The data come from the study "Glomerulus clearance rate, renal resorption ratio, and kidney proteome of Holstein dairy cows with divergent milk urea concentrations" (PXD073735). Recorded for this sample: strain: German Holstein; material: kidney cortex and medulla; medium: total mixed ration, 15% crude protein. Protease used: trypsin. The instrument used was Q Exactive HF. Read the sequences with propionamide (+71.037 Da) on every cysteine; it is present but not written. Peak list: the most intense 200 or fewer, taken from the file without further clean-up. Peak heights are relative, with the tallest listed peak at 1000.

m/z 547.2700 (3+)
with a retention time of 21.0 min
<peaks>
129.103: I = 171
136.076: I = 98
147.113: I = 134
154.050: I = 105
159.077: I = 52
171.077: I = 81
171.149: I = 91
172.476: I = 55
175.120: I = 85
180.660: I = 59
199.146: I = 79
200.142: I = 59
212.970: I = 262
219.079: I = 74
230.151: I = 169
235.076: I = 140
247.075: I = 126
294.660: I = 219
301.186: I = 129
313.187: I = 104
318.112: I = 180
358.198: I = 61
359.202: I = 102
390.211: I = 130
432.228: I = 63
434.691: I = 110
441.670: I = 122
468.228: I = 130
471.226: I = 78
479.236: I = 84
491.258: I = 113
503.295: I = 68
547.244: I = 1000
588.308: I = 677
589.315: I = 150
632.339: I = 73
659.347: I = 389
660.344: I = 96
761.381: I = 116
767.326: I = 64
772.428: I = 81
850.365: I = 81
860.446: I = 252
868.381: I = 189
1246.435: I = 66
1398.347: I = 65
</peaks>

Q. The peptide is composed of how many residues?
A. Peptide length = 15 residues.

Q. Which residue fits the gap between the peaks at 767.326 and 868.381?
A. For a gap of 101.055, the match is threonine (T), with residue mass 101.048.

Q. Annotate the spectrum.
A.
175.120	y1
390.211	y4
491.258	y5
588.308	y6
294.660	y6++
659.347	y7
772.428	y8
479.236	b4
767.326	b6
868.381	b7
434.691	b7++
850.365	b7-H2O
589.315	y6 isotope

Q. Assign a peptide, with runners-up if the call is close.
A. NNIHCNTIAPTAGSR, probability 0.99

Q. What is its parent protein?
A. Peroxisomal multifunctional enzyme type 2 (HSD17B4, A0AAA9TEQ9), residues 185 to 199 (shared; other genes: 1).

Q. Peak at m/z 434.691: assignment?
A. m/z 434.691 corresponds to b7++, i.e. the first 7 residues (NNIHCNT), charge 2+.

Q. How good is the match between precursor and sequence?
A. The calculated value is m/z 547.2705, and the resulting error is -0.9 ppm.

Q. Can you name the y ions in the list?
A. y1, y4, y5, y6, y7 and y8.